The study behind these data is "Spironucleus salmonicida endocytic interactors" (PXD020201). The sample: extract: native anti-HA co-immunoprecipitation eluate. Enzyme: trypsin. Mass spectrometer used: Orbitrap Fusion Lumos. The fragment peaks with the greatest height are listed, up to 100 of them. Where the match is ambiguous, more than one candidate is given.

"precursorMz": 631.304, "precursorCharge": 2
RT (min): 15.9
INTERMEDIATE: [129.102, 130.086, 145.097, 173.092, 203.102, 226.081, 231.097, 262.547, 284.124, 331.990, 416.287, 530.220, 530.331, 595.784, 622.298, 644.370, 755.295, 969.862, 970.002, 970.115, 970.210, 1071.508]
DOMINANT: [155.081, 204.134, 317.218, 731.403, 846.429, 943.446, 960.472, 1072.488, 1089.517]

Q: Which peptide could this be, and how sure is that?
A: ATENDSNNVLGK
Certainty: 0.99

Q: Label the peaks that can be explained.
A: 960.472 is y9; 204.134 is y2; 731.403 is y7; 317.218 is y3; 846.429 is y8; 1089.517 is y10; 943.446 is y9-NH3; 1072.488 is y10-NH3; 155.081 is b2-H2O; 416.287 is y4; 173.092 is b2; 284.124 is b3-H2O; 145.097 is a2; 129.102 is y1-H2O; 644.370 is y6; 530.331 is y5; 622.298 is precursor-H2O++; 231.097 is internal TE; 1071.508 is y10-H2O; 595.784 is y11++; 203.102 is internal TE-CO; 130.086 is y1-NH3

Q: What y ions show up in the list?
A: y2, y3, y4, y5, y6, y7, y8, y9, y10 and y11.

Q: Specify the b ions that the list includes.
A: b2.

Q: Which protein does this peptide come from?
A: Transcription factor, CAP family protein (SS50377_18553, V6LNE8), residues 85 to 96.